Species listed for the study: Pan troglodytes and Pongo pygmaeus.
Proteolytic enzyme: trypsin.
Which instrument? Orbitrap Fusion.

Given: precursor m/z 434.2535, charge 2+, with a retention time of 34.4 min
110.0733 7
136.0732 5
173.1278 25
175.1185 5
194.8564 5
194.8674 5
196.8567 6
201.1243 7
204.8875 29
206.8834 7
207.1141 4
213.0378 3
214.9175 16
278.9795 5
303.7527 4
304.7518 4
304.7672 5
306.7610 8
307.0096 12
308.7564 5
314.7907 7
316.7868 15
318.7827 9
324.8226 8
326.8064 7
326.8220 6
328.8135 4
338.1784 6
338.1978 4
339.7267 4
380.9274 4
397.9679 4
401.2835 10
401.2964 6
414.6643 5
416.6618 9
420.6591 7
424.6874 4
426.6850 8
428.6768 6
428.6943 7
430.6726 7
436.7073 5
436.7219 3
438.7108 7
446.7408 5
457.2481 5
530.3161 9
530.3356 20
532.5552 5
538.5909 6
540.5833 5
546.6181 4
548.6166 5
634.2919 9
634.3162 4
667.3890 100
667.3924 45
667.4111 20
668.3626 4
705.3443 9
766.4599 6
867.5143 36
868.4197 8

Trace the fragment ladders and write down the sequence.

Since the precursor at m/z 434.2535 has charge 2+, its neutral mass is 866.492 Da.

The y-ion series, read from the C-terminus, with a start of 19.018 (water plus a proton):
y1 175.1185: +156.1007 = R
y3 401.2835: +226.1650 = tentatively L/I + L/I
y4 530.3356: +129.0521 = E
y5 667.3890: +137.0534 = H
y6 766.4599: +99.0709 = V
Between the last y ion and the whole peptide (MH+): 101.04 = T

With a proton (1.007) as the starting point, the b ladder from the N-terminus reads:
b2 201.1243: +200.1170 = a gap, perhaps L/I + S, or T + V
b3 338.1784: +137.0541 = H

Partial sequence: TVHE<226.1650>R.

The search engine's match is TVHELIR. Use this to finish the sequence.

226.1650 Da is LI, whose residues add up to 226.168.
Peptide mass: 866.497 Da (calculated).

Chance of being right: 95%
Identified fragments:
ion	m/z
imm(H)	110.0733
a_2+	173.1278
y_1+	175.1185
b_2+	201.1243
b_3+	338.1784
b_6-H2O++	338.1978
y_3+	401.2835
y_4+	530.3356
y_5+	667.3890
y_6+	766.4599